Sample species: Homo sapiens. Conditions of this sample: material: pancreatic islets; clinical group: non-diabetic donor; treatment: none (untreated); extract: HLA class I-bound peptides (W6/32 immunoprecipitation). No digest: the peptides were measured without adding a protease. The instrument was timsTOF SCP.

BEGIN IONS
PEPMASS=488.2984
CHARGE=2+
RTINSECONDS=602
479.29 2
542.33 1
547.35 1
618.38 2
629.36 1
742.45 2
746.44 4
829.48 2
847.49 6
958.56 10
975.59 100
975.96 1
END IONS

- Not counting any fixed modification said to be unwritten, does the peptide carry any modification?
  No, nothing to report.

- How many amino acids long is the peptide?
  The peptide is 9 residues long.

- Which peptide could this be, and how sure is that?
  KTQAISISK
ID confidence: very high, 98%

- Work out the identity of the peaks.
  975.59  precursor
847.49  y8
746.44  y7
742.45  b7
618.38  y6
479.29  precursor-H2O++
829.48  b8
629.36  b6
542.33  b5
547.35  y5

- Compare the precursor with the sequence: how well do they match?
  m/z (calc) = 488.2953; error = +6.4 ppm.

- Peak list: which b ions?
  b5, b6, b7 and b8.

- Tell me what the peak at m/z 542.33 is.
  The peak at m/z 542.33 comes from b5, that is, the first 5 residues (KTQAI), charge 1+.

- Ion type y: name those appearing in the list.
  y5, y6, y7 and y8.